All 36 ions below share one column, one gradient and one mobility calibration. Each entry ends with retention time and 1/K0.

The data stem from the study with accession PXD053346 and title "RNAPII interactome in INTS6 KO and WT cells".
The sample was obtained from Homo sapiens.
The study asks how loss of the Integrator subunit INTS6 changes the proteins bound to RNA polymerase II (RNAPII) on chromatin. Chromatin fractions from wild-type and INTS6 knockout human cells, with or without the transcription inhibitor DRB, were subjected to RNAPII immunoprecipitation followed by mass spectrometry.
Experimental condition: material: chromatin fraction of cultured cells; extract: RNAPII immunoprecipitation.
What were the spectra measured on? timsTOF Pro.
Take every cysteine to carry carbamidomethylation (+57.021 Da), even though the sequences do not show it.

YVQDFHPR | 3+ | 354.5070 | 11.6 min | 0.694
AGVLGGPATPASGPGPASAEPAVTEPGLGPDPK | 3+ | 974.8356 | 28.2 min | 1.027
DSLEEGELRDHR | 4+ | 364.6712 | 11.7 min | 0.669
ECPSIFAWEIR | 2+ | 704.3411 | 36.5 min | 0.959
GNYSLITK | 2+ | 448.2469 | 16.4 min | 0.775
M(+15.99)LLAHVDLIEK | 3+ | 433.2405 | 24.6 min | 0.809
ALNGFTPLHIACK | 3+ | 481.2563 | 25.3 min | 0.765
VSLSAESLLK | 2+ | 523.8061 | 27.6 min | 0.842
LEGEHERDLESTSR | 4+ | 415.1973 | 8.5 min | 0.768
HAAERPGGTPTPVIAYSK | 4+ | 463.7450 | 14.2 min | 0.817
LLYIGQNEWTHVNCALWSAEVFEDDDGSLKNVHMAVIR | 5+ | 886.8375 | 41.4 min | 1.025
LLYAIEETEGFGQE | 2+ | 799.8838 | 35.6 min | 1.015
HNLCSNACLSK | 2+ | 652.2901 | 9.0 min | 0.910
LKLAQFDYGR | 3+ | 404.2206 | 22.3 min | 0.741
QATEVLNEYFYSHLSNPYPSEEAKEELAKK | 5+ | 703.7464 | 29.7 min | 0.927
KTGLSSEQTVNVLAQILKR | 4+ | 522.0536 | 33.8 min | 0.803
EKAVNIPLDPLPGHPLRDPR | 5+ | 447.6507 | 24.2 min | 0.790
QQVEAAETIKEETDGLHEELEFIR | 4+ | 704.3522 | 33.3 min | 0.947
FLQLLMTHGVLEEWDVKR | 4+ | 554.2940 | 37.2 min | 0.824
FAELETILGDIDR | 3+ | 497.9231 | 42.0 min | 0.788
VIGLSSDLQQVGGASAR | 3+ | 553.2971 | 25.9 min | 0.829
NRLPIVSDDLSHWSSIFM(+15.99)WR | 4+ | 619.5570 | 42.0 min | 0.882
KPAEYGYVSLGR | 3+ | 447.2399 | 17.9 min | 0.772
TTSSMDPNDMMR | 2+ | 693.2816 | 17.9 min | 0.926
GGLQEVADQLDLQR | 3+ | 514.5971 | 30.5 min | 0.786
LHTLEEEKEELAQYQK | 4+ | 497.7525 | 19.8 min | 0.791
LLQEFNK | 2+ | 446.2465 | 16.8 min | 0.770
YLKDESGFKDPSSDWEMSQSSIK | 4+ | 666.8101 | 23.2 min | 0.913
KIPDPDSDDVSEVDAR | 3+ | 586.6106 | 16.2 min | 0.811
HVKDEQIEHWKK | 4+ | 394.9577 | 7.8 min | 0.723
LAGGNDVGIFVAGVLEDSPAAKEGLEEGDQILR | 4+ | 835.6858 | 42.7 min | 1.034
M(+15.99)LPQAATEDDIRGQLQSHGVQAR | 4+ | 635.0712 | 22.2 min | 0.887
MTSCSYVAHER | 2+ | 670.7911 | 9.1 min | 0.943
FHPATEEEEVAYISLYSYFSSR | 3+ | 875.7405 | 41.9 min | 0.981
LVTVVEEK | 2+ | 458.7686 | 15.0 min | 0.798
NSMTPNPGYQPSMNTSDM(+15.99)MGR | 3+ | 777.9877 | 20.4 min | 0.930